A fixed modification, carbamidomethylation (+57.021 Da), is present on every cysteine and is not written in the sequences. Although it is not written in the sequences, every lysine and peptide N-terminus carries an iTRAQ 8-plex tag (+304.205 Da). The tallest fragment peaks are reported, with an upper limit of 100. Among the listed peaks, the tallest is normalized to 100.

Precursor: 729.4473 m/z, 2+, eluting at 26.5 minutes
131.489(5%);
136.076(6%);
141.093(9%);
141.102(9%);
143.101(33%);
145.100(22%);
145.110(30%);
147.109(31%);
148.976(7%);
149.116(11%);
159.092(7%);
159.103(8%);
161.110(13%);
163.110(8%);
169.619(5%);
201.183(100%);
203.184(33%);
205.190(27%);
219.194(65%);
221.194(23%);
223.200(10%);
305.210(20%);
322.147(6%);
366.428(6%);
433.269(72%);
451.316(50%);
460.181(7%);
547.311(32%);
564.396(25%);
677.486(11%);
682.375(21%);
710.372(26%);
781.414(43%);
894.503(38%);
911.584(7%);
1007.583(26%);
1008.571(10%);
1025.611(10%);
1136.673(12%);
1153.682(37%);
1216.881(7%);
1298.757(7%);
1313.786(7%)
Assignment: QNYALLK
Certainty: firm, 99%
Not ruled out: none close
Chemical formula: C53[13C]14H112N16[15N]2O17 | Monoisotopic mass: 1456.8863 Da | Error: -4.3 ppm | Backbone bonds with an ion: 6 of 6 | Observed mass: 1456.880 Da | Residues the ladder does not order: none
Annotated peaks: b1 433.269, y1 451.316, b4 781.414, b5 894.503, b2 547.311, b6 1007.583, b3 710.372, y2 564.396, a3 682.375, intact tag 305.210, y3 677.486, y6 1025.611, y5 911.584, imm Y 136.076

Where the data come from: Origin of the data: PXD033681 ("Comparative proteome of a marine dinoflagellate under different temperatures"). Species of origin: Prorocentrum donghaiense. Sample conditions: material: cells; medium: K medium in filtered seawater (30 psu); itraq mix: 19, 22, 25 and 28 °C, two biological replicates each. Cleaved with trypsin. Acquisition: HCD on Q Exactive.